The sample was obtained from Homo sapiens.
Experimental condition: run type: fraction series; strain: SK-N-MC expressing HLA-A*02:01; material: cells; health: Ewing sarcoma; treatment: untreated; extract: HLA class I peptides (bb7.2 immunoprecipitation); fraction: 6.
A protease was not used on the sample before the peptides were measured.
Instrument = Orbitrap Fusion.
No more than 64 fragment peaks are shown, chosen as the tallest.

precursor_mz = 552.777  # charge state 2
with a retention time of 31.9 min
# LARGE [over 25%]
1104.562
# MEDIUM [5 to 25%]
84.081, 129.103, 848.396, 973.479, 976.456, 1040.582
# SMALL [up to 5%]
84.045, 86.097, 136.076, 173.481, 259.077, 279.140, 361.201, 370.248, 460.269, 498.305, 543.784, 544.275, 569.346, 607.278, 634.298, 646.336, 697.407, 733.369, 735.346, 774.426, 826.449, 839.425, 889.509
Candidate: KQDSGEWRV
Reliability: highly likely, 90%
Mods: none | Formula: C47H73N15O16 | Calculated monoisotopic mass: 1103.5360 Da | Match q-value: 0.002 | Protein match: Phosphopentomutase (PGM2, Q96G03) | Protein positions: 333-341 | Species: Homo sapiens | Precursor neutral mass: 1103.539 Da | Order taken from the database: G5-E6, W7-V9
Fragment annotation:
84.05 imm. E-H2O
84.08 imm. K-NH3
460.27 y(3)
646.34 y(5)
733.37 y(6)
848.40 y(7)
976.46 y(8)
Looks chimeric with: KLQQAQEM(ox)L, charge 2, m/z 552.79; its peaks: y(2) 279.14, b(3) 370.25, b(4) 498.31, b(5) 569.35, y(5) 607.28, b(6) 697.41, b(7) 826.45, b(8) 973.48